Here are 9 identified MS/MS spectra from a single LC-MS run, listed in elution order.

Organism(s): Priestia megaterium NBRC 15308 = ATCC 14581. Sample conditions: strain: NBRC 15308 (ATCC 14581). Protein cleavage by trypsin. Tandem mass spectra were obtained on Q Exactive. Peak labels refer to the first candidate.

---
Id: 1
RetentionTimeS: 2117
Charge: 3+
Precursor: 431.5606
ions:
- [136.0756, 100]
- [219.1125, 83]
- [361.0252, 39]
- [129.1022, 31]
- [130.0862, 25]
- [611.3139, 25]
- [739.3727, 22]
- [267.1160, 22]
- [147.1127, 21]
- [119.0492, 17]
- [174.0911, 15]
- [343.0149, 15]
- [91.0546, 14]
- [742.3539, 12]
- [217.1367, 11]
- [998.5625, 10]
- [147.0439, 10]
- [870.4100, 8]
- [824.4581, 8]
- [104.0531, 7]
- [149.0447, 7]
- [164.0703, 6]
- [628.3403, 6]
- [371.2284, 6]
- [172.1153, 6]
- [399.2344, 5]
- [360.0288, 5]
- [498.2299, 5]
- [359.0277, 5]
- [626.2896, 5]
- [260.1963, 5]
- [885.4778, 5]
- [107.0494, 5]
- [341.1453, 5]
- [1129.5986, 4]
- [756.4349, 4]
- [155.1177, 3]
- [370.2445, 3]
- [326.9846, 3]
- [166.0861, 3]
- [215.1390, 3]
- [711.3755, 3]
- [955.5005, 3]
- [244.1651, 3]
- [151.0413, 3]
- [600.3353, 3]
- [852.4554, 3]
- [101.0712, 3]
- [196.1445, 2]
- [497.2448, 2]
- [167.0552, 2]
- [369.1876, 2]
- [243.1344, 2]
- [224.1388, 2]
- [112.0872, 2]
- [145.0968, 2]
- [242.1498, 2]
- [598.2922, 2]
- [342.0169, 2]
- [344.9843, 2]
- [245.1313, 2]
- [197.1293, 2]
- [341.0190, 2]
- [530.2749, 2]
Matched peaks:
immonium Q: 101.0712
immonium M: 104.0531
immonium R-NH3: 112.0872
y1-H2O: 129.1022
y1-NH3: 130.0862
immonium Y: 136.0756
y1: 147.1127
y2: 260.1963
a2: 267.1160
int PDQ: 341.1453
int RPD: 369.1876
y3-H2O: 370.2445
y3-NH3: 371.2284
int IER: 399.2344
int RPDQ: 497.2448
int ERPD: 498.2299
int MIER: 530.2749
y5: 600.3353
y6: 756.4349
y7: 885.4778
y8: 998.5625
y9: 1129.5986
Possible identities:
1. YMIERPDQLK (99%)
Modifications: none; Mass error: +0.4 ppm; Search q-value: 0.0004; Source protein: Glycerol-3-phosphate dehydrogenase (BG04_2825, A0A0B6ASZ3); Order not shown by the fragments: P6-Q8

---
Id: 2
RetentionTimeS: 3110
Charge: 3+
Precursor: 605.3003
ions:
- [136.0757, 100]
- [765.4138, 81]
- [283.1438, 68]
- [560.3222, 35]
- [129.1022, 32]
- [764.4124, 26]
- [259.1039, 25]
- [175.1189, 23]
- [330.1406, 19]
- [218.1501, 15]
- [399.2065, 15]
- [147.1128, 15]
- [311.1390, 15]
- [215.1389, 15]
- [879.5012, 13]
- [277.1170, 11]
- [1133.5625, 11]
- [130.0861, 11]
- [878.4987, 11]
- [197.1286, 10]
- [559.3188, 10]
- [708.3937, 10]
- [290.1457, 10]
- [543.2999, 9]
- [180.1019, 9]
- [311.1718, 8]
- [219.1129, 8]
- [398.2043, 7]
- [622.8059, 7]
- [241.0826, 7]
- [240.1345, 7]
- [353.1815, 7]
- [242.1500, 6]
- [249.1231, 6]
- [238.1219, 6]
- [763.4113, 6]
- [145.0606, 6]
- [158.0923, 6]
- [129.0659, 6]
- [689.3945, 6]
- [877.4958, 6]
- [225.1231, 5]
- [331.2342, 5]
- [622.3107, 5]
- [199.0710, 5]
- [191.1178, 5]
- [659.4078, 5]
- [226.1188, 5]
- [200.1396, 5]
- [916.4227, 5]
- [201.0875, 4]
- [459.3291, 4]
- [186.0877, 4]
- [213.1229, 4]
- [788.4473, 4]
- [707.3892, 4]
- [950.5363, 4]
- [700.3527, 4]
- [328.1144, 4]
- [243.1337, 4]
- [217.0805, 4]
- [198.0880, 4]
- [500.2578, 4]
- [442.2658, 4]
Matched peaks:
y1-H2O: 129.1022
y1-NH3: 130.0861
immonium Y: 136.0757
y1: 147.1128
y2-H2O: 200.1396
y2: 218.1501
a2: 283.1438
b2: 311.1390
y3: 331.2342
int AEKI: 442.2658
y4: 459.3291
y11-H2O++: 622.3107
y11-NH3++: 622.8059
y6: 659.4078
y7: 788.4473
y10: 1133.5625
Possible identities:
1. YFEIQSEEEAEKIAK (99%)
Modifications: none; Mass error: +0.5 ppm; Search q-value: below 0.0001; Source protein: Relaxasome subunit MobC (BG04_6007, A0A0B6AHI3); Order not shown by the fragments: Y1-F2, E3-Q5, S6-E8, A10-E11

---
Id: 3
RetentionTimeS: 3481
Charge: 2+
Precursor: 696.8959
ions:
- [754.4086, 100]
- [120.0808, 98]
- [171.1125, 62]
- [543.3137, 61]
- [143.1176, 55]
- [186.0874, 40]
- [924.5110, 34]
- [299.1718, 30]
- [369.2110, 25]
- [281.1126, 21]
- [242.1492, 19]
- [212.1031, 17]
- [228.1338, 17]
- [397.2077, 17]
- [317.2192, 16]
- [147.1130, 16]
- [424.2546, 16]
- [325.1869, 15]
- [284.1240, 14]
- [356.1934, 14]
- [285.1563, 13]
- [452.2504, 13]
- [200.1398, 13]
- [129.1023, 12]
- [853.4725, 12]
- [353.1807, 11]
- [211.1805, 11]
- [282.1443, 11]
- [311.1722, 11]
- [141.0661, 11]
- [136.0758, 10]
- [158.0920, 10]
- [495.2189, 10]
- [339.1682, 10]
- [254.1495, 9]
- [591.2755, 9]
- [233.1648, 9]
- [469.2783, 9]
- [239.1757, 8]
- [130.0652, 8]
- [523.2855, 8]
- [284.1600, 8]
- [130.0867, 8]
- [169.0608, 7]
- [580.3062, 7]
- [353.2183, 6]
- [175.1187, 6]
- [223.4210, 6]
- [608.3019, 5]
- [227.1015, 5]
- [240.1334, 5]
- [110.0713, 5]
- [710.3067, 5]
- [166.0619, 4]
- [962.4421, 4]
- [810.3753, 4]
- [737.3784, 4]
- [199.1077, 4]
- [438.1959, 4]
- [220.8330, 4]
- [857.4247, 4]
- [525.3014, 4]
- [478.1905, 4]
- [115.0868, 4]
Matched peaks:
y1-H2O: 129.1023
y1-NH3: 130.0867
a2: 143.1176
y1: 147.1130
int AN-CO: 158.0920
b2: 171.1125
int AN: 186.0874
int PE-CO: 199.1077
int NI-CO: 200.1398
int PN: 212.1031
int PE: 227.1015
int NI: 228.1338
b3: 242.1492
int PEG: 284.1240
int VAN: 285.1563
int ANI: 299.1718
int VPN: 311.1722
y3: 317.2192
b4-NH3: 339.1682
b4: 356.1934
int PEGI: 397.2077
int PNPE: 438.1959
b5-NH3: 452.2504
b5: 469.2783
int PNPEG: 495.2189
b6-NH3: 523.2855
y5-H2O: 525.3014
y5: 543.3137
int PNPEGI: 608.3019
y7-NH3: 737.3784
y7: 754.4086
y8: 853.4725
y9: 924.5110
Possible identities:
1. AVANIAVPNPEGIK (99%)
Modifications: none; Mass error: -0.0 ppm; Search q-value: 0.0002; Source protein: Ribosomal RNA large subunit methyltransferase K/L-like methyltransferase domain-containing protein (BG04_2798, A0A0B6AKW8); Order not shown by the fragments: A1-V2, P8-N9, P10-E11, G12-I13

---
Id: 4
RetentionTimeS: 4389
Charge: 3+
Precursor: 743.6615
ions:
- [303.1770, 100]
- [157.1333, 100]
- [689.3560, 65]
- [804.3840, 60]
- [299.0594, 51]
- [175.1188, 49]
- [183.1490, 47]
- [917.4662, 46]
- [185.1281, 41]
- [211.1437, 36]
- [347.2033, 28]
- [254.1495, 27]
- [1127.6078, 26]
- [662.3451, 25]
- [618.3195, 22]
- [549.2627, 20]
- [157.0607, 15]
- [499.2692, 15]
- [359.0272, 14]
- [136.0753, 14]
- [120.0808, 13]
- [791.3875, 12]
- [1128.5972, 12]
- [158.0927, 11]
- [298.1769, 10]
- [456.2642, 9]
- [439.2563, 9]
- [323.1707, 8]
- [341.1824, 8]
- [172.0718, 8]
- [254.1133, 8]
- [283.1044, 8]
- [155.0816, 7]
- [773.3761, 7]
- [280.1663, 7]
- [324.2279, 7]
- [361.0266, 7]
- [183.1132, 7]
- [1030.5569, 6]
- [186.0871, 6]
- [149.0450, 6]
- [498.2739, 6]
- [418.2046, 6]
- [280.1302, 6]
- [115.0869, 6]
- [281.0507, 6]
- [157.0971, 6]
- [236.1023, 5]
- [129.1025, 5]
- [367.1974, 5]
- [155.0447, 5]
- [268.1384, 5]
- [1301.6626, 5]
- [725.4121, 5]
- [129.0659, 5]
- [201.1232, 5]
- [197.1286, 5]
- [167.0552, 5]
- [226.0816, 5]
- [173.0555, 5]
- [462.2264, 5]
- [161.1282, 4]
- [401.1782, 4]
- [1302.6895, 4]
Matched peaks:
immonium F: 120.0808
immonium Y: 136.0753
b2-H2O: 155.0447
y1-NH3: 158.0927
b2: 173.0555
y1: 175.1188
b3-H2O: 283.1044
y3: 347.2033
y4: 462.2264
y5: 549.2627
y6: 662.3451
y7-H2O: 773.3761
y7: 791.3875
Possible identities:
1. DGQNAFYDENGNLELSDTAR (90%)
Modifications: none; Mass error: +0.4 ppm; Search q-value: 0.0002; Source protein: Glutamine synthetase (glnA, A0A0B6AMQ4); Order not shown by the fragments: D1-G2, Q3-L13, T18-A19

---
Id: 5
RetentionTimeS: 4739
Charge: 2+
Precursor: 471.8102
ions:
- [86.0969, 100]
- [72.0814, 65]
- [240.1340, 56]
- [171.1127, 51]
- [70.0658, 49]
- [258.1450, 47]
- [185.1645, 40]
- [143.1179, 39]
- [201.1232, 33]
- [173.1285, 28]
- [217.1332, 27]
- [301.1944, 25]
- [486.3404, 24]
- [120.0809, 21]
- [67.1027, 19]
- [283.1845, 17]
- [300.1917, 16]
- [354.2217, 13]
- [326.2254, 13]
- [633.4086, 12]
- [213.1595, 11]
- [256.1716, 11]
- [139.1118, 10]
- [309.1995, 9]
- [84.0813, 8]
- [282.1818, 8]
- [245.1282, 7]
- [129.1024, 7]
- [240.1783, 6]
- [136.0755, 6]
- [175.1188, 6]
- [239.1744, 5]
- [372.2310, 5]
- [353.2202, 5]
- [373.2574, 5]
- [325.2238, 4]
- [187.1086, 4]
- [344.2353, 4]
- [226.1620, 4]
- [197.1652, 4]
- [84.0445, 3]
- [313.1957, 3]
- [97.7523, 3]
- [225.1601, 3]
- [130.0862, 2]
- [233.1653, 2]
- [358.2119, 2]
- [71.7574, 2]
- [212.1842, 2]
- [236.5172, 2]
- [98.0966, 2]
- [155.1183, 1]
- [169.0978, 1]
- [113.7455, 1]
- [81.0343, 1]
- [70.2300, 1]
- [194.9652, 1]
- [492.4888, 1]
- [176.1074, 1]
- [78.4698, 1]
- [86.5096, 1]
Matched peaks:
immonium P: 70.0658
immonium V: 72.0814
immonium L/I: 86.0969
immonium F: 120.0809
y1: 175.1188
a2: 185.1645
b2: 213.1595
int PFL: 358.2119
y3: 373.2574
y4: 486.3404
y5: 633.4086
Possible identities:
1. IVPFLVVR (98%)
Modifications: none; Mass error: -0.4 ppm; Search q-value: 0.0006; Source protein: Branched-chain amino acid transport family protein (BG04_140, A0A0B6AKF4); Order not shown by the fragments: I1-V2

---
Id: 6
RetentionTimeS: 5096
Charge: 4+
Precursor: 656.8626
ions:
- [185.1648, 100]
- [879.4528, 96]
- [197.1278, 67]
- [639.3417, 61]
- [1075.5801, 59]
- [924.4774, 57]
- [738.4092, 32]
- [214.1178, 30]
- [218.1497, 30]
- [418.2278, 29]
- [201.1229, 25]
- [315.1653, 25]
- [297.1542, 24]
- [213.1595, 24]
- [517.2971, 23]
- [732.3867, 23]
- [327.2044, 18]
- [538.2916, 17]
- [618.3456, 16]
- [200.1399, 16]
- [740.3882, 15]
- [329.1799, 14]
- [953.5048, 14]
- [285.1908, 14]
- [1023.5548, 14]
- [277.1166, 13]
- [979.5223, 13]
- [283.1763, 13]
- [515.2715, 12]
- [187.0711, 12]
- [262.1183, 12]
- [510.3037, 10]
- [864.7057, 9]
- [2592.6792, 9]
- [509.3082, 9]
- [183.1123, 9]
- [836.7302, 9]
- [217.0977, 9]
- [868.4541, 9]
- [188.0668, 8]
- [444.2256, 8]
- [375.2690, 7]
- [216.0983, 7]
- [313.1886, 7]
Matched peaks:
a2: 185.1648
int EG: 187.0711
int VP: 197.1278
y2-H2O: 200.1399
y2-NH3: 201.1229
b2: 213.1595
int VGG: 214.1178
int NT: 216.0983
y2: 218.1497
int FN: 262.1183
int PGK: 283.1763
int NTV-H2O: 297.1542
int VGGV: 313.1886
int NTV: 315.1653
b4: 327.2044
y3-H2O: 329.1799
y4: 418.2278
b6-H2O: 509.3082
int PGKGGL: 510.3037
y5: 517.2971
y10++: 538.2916
y6: 618.3456
y7: 732.3867
y8: 879.4528
y10: 1075.5801
Possible identities:
1. IVGGVTPGKGGLEVEGVPVFNTVAEAK (90%)
Modifications: none; Mass error: -0.3 ppm; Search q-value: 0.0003; Source protein: Succinate--CoA ligase [ADP-forming] subunit alpha (sucD, A0A0B6AQA9); Order not shown by the fragments: I1-V2, V5-V17, P18-V19, A24-E25, A26-K27

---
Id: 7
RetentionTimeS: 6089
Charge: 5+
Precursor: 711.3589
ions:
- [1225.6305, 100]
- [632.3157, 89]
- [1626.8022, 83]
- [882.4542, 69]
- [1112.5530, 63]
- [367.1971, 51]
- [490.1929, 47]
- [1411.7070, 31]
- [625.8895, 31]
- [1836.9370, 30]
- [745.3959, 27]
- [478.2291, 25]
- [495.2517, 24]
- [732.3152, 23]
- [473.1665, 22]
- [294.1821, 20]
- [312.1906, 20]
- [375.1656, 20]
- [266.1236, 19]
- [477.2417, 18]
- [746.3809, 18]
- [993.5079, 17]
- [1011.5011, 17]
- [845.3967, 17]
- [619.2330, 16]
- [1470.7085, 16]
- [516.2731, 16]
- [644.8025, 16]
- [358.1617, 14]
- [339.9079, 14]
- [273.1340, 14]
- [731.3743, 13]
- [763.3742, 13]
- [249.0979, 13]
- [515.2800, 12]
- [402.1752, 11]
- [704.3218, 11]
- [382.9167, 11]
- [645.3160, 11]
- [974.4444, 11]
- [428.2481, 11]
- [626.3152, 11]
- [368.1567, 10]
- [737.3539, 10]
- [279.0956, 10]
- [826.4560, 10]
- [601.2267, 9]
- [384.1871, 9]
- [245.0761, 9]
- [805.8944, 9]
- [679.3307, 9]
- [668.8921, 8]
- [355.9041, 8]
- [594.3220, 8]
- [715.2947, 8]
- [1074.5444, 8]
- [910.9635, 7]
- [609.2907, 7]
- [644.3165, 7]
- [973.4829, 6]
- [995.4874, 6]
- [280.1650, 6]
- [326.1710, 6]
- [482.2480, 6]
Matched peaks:
int DE: 245.0761
int HQ: 266.1236
int YD: 279.0956
int PIT-H2O: 294.1821
int PIT: 312.1906
b3: 326.1710
int DEL: 358.1617
y3: 367.1971
int TEH: 368.1567
int PNY: 375.1656
int TNW: 402.1752
int LEKG: 428.2481
y4-H2O: 477.2417
y4-NH3: 478.2291
int PNYD: 490.1929
y4: 495.2517
int PNYDE: 619.2330
y5: 632.3157
int PNYDEL: 732.3152
y6: 745.3959
y12++: 763.3742
y7: 882.4542
y8: 1011.5011
y18-H2O++: 1074.5444
y9: 1112.5530
y10: 1225.6305
y11: 1411.7070
y13: 1626.8022
y15: 1836.9370
Possible identities:
1. DLPNYDELLEKGEISPITNWLTEHIHQYGK (90%)
Modifications: none; Mass error: +0.2 ppm; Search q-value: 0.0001; Source protein: Metal-dependent carboxypeptidase (BG04_3741, A0A0B6ASM7); Order not shown by the fragments: D1-P3, N4-S15, P16-I17, Y28-K30

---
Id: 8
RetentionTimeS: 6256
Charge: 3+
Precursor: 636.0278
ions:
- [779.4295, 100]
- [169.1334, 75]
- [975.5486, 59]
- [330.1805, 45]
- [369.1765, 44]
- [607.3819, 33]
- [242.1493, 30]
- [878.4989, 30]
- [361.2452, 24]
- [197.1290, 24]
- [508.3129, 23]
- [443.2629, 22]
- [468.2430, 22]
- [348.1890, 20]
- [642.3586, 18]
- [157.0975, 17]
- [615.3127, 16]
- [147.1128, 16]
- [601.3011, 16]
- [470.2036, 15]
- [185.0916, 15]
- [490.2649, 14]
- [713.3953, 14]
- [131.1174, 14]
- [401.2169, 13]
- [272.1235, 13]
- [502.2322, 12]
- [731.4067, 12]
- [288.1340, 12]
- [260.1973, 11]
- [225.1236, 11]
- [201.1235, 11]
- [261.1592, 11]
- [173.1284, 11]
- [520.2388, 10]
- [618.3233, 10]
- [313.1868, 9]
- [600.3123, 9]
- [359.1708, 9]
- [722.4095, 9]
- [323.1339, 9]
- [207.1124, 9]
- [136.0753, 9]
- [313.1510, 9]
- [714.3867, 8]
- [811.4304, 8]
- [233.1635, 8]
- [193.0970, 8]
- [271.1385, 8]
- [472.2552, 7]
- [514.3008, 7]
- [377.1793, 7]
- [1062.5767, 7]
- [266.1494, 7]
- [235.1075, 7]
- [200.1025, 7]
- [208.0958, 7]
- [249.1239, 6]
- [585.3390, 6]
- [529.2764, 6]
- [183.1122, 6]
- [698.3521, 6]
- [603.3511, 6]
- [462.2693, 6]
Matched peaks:
y1: 147.1128
int VG: 157.0975
int PV-CO: 169.1334
int LS-CO: 173.1284
int LS-H2O: 183.1122
int SP: 185.0916
int PV: 197.1290
int QA: 200.1025
int LS: 201.1235
int SF-CO: 207.1124
b2-NH3: 225.1236
int FL-CO: 233.1635
int SF: 235.1075
b2: 242.1493
int FT: 249.1239
y2: 260.1973
int FL: 261.1592
int QAA: 271.1385
int VGD: 272.1235
b3: 313.1868
int SFL-H2O: 330.1805
int SFL: 348.1890
y3: 361.2452
int PVGD: 369.1765
int AASF: 377.1793
int PVGDV: 468.2430
y4: 508.3129
b6-H2O: 600.3123
b6-NH3: 601.3011
y5: 607.3819
int PVGDVF: 615.3127
b6: 618.3233
b7-H2O: 713.3953
b7-NH3: 714.3867
y6: 722.4095
b7: 731.4067
y7: 779.4295
y8: 878.4989
y9: 975.5486
y10: 1062.5767
Possible identities:
1. LQAASFLLSPVGDVFTIK (99%)
Modifications: none; Mass error: +0.2 ppm; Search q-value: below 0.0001; Order not shown by the fragments: L1-Q2, A4-F6

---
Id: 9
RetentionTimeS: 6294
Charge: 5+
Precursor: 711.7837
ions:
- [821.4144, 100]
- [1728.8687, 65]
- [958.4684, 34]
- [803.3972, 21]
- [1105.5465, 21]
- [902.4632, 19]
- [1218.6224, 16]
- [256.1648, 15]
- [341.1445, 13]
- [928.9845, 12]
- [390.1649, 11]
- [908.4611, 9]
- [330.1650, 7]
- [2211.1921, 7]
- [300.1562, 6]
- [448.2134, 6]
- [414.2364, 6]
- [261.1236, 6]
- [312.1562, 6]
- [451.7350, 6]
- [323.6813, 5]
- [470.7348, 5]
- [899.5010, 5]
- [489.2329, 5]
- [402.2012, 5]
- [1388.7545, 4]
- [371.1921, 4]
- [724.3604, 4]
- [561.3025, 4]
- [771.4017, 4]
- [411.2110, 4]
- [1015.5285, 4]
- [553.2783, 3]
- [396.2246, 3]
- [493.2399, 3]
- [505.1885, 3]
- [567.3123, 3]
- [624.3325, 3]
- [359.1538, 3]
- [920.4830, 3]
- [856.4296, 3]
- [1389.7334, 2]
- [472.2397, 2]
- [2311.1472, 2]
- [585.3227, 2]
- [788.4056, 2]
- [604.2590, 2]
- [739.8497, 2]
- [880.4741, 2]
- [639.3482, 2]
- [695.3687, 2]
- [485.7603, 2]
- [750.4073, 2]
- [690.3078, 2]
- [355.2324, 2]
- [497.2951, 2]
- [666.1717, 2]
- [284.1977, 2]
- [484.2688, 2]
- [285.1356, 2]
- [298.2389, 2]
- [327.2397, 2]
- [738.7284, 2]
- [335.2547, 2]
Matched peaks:
int IAA: 256.1648
int PY: 261.1236
int ALV: 284.1977
int FH: 285.1356
int DIA: 300.1562
int LTD-H2O: 312.1562
int LTD: 330.1650
int PGAD: 341.1445
int AALV: 355.2324
int DIAA: 371.1921
int PYE: 390.1649
b4-H2O: 396.2246
b7++: 402.2012
y7++: 411.2110
b4: 414.2364
y4: 448.2134
b8++: 451.7350
y8-H2O++: 470.7348
int PYEV: 489.2329
y9++: 553.2783
y5: 561.3025
y6: 724.3604
b7: 803.3972
y7: 821.4144
y16-NH3++: 856.4296
b8: 902.4632
y17-NH3++: 920.4830
y17++: 928.9845
y8: 958.4684
b9: 1015.5285
y9: 1105.5465
y10: 1218.6224
y12: 1388.7545
y16: 1728.8687
y21: 2211.1921
Possible identities:
1. LGKDPYEVLTDIAALVKPGADGLLFHPYLSGER (90%)
Modifications: none; Mass error: +0.0 ppm; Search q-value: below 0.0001; Source protein: Gluconate kinase (gntK, A0A0B6AIY6); Order not shown by the fragments: L1-D4, P5-E7, T10-I12, A13-V16, P18-D21, G22-L23, S30-R33